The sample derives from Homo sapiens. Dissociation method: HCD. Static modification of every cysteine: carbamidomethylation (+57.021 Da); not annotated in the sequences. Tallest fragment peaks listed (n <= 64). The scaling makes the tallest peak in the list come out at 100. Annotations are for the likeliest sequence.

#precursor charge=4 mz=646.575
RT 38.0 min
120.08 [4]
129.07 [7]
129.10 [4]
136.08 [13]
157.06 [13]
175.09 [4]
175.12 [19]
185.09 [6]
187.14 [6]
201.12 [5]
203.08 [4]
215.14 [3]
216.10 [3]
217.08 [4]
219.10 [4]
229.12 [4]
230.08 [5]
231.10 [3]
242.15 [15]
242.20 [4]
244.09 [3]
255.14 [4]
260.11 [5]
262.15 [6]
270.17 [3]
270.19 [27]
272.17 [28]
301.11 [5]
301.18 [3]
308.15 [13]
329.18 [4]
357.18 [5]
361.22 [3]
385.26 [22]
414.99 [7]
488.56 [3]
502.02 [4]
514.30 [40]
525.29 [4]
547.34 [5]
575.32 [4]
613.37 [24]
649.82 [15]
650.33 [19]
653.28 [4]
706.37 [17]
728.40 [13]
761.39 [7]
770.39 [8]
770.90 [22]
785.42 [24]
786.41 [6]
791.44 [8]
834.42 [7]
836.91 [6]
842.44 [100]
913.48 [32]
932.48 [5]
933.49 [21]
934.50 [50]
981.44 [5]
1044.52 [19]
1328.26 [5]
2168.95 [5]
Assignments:
ion	m/z
y1 +R	175.12
y2 +P	272.17
y3 +L	385.26
y4 +E	514.30
y5 +V	613.37
y6 +D	728.40
y7 +G	785.42
y8 +G	842.44
y9 +A	913.48
y10 +M	1044.52
b2 +RL	270.19
b11(2+)	649.82
b12(2+) +I	706.37
b13(2+) +Q	770.39
y2-NH3	255.14
b13-H2O(2+)	761.39
a2	242.20
int AG	129.07
int MA-CO	175.09
int VE-CO	201.12
int MA	203.08
int SQ	216.10
int TD	217.08
int VE	229.12
int GGD	230.08
int ET	231.10
int QI	242.15
int NE	244.09
int QM	260.11
int AGGD	301.11
int SQI	329.18
b11(2+) isotope	650.33
Possible peptides:
- RLPKNETDESQIQMAGGDVELPR: 0.99
Modifications: none | Formula: C107H179N33O39S | Theoretical neutral mass: 2582.2759 Da | Share of listed intensity explained: 66% | Backbone bonds with an ion: 13 of 22 | Protein match: Complexin-3 (CPLX3, Q8WVH0) | Position in protein: 81-103 | Species: Homo sapiens | Neutral mass: 2582.271 Da